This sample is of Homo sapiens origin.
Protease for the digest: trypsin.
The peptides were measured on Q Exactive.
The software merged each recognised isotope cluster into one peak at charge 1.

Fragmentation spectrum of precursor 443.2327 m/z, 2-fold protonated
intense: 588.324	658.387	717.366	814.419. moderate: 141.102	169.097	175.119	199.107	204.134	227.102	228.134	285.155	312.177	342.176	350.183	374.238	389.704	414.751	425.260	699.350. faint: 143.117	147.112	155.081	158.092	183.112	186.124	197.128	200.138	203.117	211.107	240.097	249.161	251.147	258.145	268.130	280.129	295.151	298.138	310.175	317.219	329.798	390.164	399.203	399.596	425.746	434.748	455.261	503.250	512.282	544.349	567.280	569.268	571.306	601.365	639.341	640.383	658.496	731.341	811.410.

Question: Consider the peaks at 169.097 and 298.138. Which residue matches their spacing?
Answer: It works out to 129.041, which fits glutamate (E) (residue mass 129.043).

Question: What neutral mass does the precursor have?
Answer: With 1.00728 as the proton mass, (m/z − 1.00728) × 2 = 884.451 Da.

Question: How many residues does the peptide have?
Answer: It has 7 residues.

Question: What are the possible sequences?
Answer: APEYLHR 0.99

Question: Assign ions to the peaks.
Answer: 141.102 a2; 158.092 y1-NH3; 169.097 b2; 175.119 y1; 199.107 internal-PE-CO; 227.102 internal-PE; 280.129 b3-H2O; 295.151 y2-NH3; 298.138 b3; 312.177 y2; 350.183 y5-H2O++; 390.164 internal-PEY; 399.203 y6-NH3++; 425.260 y3; 503.250 internal-PEYL; 588.324 y4; 699.350 y5-H2O; 717.366 y5; 814.419 y6

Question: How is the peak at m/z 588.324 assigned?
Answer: The peak at m/z 588.324 is the ion y4, which here means the last 4 residues (YLHR), charge 1+.

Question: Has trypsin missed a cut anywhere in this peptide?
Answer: No.

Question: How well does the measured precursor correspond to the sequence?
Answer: Using the theoretical m/z of 443.2325, one obtains an error of +0.4 ppm.

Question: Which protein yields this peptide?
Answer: Ras GTPase-activating protein-binding protein 2 (G3BP2, Q9UN86), residues 26 to 32.